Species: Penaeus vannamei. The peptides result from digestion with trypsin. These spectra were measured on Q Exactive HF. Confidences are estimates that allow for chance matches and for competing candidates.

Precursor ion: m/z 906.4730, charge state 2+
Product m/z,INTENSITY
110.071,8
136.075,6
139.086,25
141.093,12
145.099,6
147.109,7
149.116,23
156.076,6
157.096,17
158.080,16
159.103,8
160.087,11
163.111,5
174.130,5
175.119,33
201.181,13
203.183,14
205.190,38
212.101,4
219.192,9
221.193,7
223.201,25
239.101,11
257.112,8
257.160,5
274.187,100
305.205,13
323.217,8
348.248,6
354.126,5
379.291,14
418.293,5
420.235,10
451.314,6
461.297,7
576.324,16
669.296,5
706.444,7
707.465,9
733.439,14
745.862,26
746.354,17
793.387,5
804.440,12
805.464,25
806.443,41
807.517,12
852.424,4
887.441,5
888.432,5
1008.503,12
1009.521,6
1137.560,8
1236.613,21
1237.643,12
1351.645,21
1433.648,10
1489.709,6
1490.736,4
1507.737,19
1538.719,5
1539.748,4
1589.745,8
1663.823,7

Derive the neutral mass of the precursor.
Take the m/z, subtract 1.00728, multiply what remains by 2, and you get 1810.931 Da.

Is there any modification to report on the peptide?
Affirmative: an iTRAQ 8-plex tag on the N-terminus.

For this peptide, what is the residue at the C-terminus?
The residue is arginine (R).

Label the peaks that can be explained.
m/z 175.119: y1 +R
m/z 274.187: y2 +V
m/z 852.424: y7
m/z 1008.503: y9 +GV
m/z 1137.560: y10 +E
m/z 1236.613: y11 +V
m/z 1351.645: y12 +D
m/z 804.440: b4
m/z 1237.643: b8
m/z 257.160: y2-NH3
m/z 136.075: immonium Y

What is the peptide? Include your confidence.
[+304.2054]-RDVEGVNYVSDVR, firm, 99%

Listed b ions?
b4 and b8.

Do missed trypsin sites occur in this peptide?
The chain stayed uncut after R1, which makes 1.

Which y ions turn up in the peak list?
y1, y2, y7, y9, y10, y11 and y12.